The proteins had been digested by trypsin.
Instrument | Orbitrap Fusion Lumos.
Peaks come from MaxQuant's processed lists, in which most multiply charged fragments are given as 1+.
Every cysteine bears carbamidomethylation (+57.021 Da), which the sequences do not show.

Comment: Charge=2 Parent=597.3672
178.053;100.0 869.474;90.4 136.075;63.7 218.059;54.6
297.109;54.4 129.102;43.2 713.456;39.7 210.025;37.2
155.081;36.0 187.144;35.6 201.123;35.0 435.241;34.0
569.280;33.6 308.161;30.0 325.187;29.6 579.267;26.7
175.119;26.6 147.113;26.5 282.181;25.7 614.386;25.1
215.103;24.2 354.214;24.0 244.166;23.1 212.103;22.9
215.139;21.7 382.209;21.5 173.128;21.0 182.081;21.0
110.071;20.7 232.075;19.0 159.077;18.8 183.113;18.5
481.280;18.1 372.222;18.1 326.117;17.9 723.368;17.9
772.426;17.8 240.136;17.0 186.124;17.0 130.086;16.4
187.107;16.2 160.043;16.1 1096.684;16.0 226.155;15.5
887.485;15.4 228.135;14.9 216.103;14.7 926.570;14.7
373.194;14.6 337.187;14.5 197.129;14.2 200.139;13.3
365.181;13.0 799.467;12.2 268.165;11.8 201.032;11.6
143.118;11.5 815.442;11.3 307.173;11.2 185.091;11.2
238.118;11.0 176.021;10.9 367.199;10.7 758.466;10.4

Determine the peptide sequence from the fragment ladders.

Charge 2+ and m/z 597.3672 put the neutral mass of the precursor at 1192.720 Da.

Reading from the C-terminal end, the y series starts at water plus a proton (19.018):
y1 147.113: +128.095 = K
y2 244.166: +97.053 = P
y(n) 614.386: +370.220 = an open gap
y(n) 713.456: +99.070 = V
y(n) 926.570: +213.114 = a gap that fits G + R, or N + V (order open)
y(n) 1096.684: +170.114 = a gap that fits A + V, or G + L/I (order open)
Between the last y ion and the whole peptide (MH+): 97.04 = P

Beginning at a proton (1.007), read the b ions from the N-terminus:
b2 155.081: +154.074 = a gap that fits G + P (order open)
b3 268.165: +113.084 = L/I
b4 382.209: +114.044 = N
b5 481.280: +99.071 = V

b 155.081 plus y 1096.684 differs from the neutral mass plus two protons by 57.03 = G

Reading, N- to C-terminus: PGLNVV[370.220 Da]PK (unresolved stretches are given as masses). Any L could be I.

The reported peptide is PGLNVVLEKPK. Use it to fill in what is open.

370.220: LEK, 370.222 by calculation
Whole peptide: calculated 1192.718 Da, measured 1192.720.

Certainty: 99%
Peak assignments: 147.113 -> y1 | 244.166 -> y2 | 614.386 -> y5 | 713.456 -> y6 | 926.570 -> y8 | 1096.684 -> y10 | 155.081 -> b2 | 268.165 -> b3 | 382.209 -> b4 | 481.280 -> b5 | 129.102 -> y1-18 | 130.086 -> y1-17 | 226.155 -> y2-18 | 365.181 -> b4-17 | 354.214 -> a4